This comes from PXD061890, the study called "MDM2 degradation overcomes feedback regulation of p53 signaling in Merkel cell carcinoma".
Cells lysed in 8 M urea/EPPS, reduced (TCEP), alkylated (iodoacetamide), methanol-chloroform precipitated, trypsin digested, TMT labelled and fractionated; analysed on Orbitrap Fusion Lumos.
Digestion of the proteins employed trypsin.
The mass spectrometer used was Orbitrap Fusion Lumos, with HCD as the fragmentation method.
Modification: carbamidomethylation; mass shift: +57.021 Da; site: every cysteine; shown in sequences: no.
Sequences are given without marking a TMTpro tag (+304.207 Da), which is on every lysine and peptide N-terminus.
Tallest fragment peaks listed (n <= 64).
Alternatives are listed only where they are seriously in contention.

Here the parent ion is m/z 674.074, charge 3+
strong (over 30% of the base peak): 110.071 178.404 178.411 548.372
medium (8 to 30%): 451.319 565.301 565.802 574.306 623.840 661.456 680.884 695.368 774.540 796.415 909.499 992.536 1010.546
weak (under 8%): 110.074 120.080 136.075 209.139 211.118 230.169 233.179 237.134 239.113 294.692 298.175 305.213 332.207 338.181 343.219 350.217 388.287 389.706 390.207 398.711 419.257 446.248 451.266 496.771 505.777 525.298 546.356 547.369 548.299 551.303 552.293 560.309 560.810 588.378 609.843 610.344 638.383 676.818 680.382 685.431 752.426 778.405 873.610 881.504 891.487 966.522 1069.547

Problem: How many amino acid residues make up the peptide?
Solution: 12 residues long.

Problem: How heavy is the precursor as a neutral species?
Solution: Neutral mass = 3 × (m/z − 1.00728) = 2019.200 Da.

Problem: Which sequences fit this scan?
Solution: NEFTITHVLIPK (prob. 0.99)

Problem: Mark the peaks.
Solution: Imm-H 110.07 | Imm-F 120.08 | int HV-CO 209.14 | int TH-CO 211.12 | int HV 237.13 | int TH 239.11 | whole tag 305.21 | int THV 338.18 | int HVL 350.22 | b1 419.26 | int ITHV 451.27 | y1 451.32 | b2 548.30 | y2 548.37 | b7-H2O^2 565.30 | b7-H2O^2 13C 565.80 | b7^2 574.31 | b8^2 623.84 | y3 661.46 | b9^2 680.38 | b9^2 13C 680.88 | b3 695.37 | y4 774.54 | b4-H2O 778.41 | b4 796.42 | y5 873.61 | a5 881.50 | b5-H2O 891.49 | b5 909.50 | b6-H2O 992.54 | b6 1010.55

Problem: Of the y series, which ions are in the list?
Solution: y1, y2, y3, y4 and y5.